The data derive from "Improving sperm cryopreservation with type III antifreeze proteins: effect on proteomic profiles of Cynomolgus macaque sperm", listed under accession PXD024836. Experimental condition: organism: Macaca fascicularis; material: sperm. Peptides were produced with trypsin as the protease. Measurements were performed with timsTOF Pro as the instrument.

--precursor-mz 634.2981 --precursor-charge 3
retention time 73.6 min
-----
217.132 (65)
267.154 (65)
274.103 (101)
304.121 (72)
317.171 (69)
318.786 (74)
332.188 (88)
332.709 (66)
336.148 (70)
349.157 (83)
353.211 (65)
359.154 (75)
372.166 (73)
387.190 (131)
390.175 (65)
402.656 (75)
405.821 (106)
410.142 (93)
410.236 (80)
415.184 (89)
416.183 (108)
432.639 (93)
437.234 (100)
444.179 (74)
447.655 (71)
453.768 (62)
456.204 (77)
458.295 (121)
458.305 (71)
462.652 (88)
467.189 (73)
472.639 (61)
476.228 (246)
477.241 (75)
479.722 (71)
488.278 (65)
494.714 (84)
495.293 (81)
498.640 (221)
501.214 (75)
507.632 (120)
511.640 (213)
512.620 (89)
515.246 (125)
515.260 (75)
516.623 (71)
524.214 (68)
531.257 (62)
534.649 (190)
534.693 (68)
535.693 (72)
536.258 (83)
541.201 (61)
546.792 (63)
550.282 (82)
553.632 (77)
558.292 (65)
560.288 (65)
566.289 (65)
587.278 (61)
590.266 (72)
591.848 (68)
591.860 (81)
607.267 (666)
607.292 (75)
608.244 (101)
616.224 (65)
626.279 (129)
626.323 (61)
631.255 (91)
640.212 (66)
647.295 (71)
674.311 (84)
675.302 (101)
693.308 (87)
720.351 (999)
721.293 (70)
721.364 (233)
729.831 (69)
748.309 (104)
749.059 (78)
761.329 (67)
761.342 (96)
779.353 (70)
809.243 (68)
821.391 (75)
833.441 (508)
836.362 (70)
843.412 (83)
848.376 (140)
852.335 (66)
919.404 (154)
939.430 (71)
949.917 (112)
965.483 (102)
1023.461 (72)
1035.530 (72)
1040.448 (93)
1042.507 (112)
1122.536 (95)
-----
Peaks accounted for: 476.228 is y4 | 607.267 is y5 | 720.351 is y6 | 833.441 is y7 | 1035.530 is y9 | 1122.536 is y10 | 536.258 is b5 | 779.353 is b8 | 387.190 is y3-H2O | 674.311 is y13-H2O 2+ | 304.121 is b3-H2O | 761.342 is b8-H2O | 848.376 is b9-H2O | 919.404 is b10-H2O | 274.103 is internal TDG
Match: SSFLTDGASAMLIMAEEK (fairly confident)
Mods: none; Elemental formula: C81H133N19O29S2; Precursor mass error: -12.3 ppm; Backbone bonds with an ion: 7 of 17; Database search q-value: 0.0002; Measured neutral mass: 1899.872 Da; Specificity: one end was not made by the enzyme; Order not fixed by the main ion series: S1-T5, D6-A8, A10-M11, A15-K18